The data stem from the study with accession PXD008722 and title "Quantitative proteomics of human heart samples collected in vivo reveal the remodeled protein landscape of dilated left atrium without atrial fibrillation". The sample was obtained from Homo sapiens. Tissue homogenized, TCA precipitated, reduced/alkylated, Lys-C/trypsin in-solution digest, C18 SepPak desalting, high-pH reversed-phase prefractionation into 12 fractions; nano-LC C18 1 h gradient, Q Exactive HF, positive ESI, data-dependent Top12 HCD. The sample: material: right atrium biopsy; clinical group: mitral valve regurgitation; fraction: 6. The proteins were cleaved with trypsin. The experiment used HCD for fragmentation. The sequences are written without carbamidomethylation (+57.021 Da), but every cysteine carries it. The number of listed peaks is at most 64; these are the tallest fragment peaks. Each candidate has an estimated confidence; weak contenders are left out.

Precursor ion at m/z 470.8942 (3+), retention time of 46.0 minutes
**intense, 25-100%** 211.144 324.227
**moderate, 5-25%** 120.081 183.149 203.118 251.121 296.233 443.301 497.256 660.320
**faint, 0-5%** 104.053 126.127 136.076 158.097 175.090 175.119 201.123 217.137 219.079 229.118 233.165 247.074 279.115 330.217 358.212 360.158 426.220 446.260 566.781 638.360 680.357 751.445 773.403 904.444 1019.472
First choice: FMLDMLYAHNR
How sure: high, 99%
Competing matches: -
PTMs: none
Chemical formula: C63H95N17O16S2
Theoretical neutral mass: 1409.6584 Da
Precursor mass error: +1.7 ppm
Matched intensity: 24%
Cleavages seen: 8 of 10
Species: Homo sapiens
Residues the ladder does not order: F1-M2, H9-N10
Matched peaks: 104.053 is imm M, 120.081 is imm F, 136.076 is imm Y, 175.119 is y1, 251.121 is a2, 279.115 is b2, 360.158 is internal-MLD, 426.220 is y3, 497.256 is y4, 566.781 is y9++, 660.320 is y5, 773.403 is y6, 904.444 is y7, 1019.472 is y8